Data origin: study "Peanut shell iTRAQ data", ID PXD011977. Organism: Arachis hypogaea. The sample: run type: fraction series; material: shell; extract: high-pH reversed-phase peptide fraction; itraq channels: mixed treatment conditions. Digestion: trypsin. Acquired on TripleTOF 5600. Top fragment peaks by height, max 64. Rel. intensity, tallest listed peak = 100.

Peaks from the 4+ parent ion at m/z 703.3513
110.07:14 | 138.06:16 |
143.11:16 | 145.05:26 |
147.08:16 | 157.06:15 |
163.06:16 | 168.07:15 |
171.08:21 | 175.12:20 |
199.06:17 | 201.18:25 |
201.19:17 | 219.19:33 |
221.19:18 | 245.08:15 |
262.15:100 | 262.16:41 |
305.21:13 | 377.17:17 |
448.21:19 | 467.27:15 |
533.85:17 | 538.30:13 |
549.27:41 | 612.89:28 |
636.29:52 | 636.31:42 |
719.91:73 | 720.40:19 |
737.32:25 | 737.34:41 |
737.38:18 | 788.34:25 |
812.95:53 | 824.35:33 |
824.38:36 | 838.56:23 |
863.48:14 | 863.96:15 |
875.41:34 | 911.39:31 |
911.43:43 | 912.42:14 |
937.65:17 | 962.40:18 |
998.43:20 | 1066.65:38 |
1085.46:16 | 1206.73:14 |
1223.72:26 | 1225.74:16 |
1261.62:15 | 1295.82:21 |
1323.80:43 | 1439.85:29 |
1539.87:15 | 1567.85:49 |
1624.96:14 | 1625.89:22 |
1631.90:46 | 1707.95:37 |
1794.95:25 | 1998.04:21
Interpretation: (+304.21)-TK(+304.21)VETGVDEGTSSSSTSTADSR 0.99
Modifications: an iTRAQ 8-plex tag on the N-terminus and an iTRAQ 8-plex tag on K2
Share of listed intensity explained: 47%
Cleavages seen: 18 of 21
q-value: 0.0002
Measured neutral mass: 2809.376 Da
Order not shown by the fragments: T1-K2, T5-G6, S17-T18
Fragment ions:
110.07:14 "n/a" | 138.06:16 "n/a" |
143.11:16 "n/a" | 145.05:26 "n/a" |
147.08:16 "n/a" | 157.06:15 "n/a" |
163.06:16 "n/a" | 168.07:15 "n/a" |
171.08:21 "n/a" | 175.12:20 "y1" |
199.06:17 "n/a" | 201.18:25 "n/a" |
201.19:17 "n/a" | 219.19:33 "n/a" |
221.19:18 "n/a" | 245.08:15 "n/a" |
262.15:100 "y2" | 262.16:41 "n/a" |
305.21:13 "n/a" | 377.17:17 "y3" |
448.21:19 "y4" | 467.27:15 "n/a" |
533.85:17 "b4(2+)" | 538.30:13 "n/a" |
549.27:41 "n/a" | 612.89:28 "b6(2+)" |
636.29:52 "y6" | 636.31:42 "n/a" |
719.91:73 "b8(2+)" | 720.40:19 "n/a" |
737.32:25 "n/a" | 737.34:41 "y7" |
737.38:18 "n/a" | 788.34:25 "n/a" |
812.95:53 "b10(2+)" | 824.35:33 "n/a" |
824.38:36 "y8" | 838.56:23 "b2" |
863.48:14 "b11(2+)" | 863.96:15 "n/a" |
875.41:34 "n/a" | 911.39:31 "y9" |
911.43:43 "n/a" | 912.42:14 "n/a" |
937.65:17 "b3" | 962.40:18 "n/a" |
998.43:20 "y10" | 1066.65:38 "b4" |
1085.46:16 "y11" | 1206.73:14 "b6-H2O" |
1223.72:26 "n/a" | 1225.74:16 "n/a" |
1261.62:15 "n/a" | 1295.82:21 "n/a" |
1323.80:43 "b7" | 1439.85:29 "n/a" |
1539.87:15 "a9" | 1567.85:49 "b9" |
1624.96:14 "n/a" | 1625.89:22 "n/a" |
1631.90:46 "n/a" | 1707.95:37 "b11-H2O" |
1794.95:25 "b12-H2O" | 1998.04:21 "n/a"